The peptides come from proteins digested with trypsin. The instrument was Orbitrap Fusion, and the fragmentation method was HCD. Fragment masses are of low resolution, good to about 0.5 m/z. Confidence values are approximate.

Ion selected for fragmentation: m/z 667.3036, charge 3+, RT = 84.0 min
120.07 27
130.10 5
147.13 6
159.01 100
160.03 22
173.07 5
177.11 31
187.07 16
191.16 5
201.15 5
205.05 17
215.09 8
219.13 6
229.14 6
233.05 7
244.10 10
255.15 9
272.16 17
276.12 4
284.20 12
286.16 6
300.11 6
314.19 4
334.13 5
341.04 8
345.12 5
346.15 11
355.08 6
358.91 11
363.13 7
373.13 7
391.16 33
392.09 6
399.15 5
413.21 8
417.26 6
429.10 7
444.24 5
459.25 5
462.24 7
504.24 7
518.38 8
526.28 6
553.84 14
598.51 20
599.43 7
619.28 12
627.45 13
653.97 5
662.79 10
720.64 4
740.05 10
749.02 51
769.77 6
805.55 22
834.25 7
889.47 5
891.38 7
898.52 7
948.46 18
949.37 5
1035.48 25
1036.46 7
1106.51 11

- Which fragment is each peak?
  m/z 120.07: imm(F)
m/z 130.10: y1-NH3
m/z 147.13: y1
m/z 159.01: imm(W)
m/z 177.11: a2
m/z 187.07: b2-H2O
m/z 205.05: b2
m/z 284.20: y2
m/z 346.15: y10^3
m/z 363.13: a3
m/z 373.13: b3-H2O
m/z 391.16: b3
m/z 392.09: b3 13C
m/z 399.15: y3
m/z 504.24: b4
m/z 518.38: y10^2
m/z 553.84: y11^2
m/z 619.28: y5
m/z 627.45: y12^2 or b13^2
m/z 662.79: y13^2
m/z 740.05: y15-H2O^2
m/z 749.02: y15^2
m/z 805.55: y16^2
m/z 834.25: y7
m/z 889.47: y17-H2O^2
m/z 891.38: y8
m/z 898.52: y17^2
m/z 948.46: y9
m/z 949.37: y9 13C
m/z 1035.48: y10
m/z 1036.46: y10 13C
m/z 1106.51: y11

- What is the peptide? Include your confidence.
  * GFWLGDAFASGGSQGYDHK	secure